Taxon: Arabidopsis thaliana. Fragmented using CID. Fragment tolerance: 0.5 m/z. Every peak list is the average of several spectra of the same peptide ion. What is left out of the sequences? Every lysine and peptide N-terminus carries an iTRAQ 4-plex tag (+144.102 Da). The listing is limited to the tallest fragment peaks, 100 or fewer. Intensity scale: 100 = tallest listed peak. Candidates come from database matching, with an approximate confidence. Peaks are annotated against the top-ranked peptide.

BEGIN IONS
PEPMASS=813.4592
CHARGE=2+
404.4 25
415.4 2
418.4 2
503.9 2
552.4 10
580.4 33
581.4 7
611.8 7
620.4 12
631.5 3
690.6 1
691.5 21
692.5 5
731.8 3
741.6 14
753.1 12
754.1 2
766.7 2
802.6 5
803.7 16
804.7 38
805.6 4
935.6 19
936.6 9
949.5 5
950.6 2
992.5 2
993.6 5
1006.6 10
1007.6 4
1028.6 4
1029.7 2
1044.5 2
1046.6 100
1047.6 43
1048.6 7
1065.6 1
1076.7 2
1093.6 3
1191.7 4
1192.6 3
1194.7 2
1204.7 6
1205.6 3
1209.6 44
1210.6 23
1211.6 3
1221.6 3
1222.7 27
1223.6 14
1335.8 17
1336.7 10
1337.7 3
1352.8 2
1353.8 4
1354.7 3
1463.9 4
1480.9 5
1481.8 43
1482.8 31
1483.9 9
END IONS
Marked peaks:
404.4: y2 +LK
620.4: y4 +SE
691.5: y5 +A
949.5: y7 +EE
1046.6: y8 +P
1209.6: y9 +Y
580.4: b2 +KY
935.6: b5 +PEE
1006.6: b6 +A
1093.6: b7 +S
1222.7: b8 +E
1335.8: b9 +L
802.6: y6-H2O
1028.6: y8-H2O
1191.7: y9-H2O
1076.7: b7-NH3
1204.7: b8-H2O
552.4: a2
1065.6: a7
1194.7: a8
804.7: precursor-H2O 2+
581.4: b2 M+1
692.5: y5 M+1
936.6: b5 M+1
950.6: y7 M+1
1007.6: b6 M+1
1029.7: y8-H2O M+1
1047.6: y8 M+1
1210.6: y9 M+1
1223.6: b8 M+1
1336.7: b9 M+1
Candidate sequences:
1. KYPEEASELK (0.99)
Explained intensity: 72% | Bond coverage: 8 of 9 | Protein match: Transketolase-1, chloroplastic (TKL-1, Q8RWV0) | Position in protein: 397-406 | Species: Arabidopsis thaliana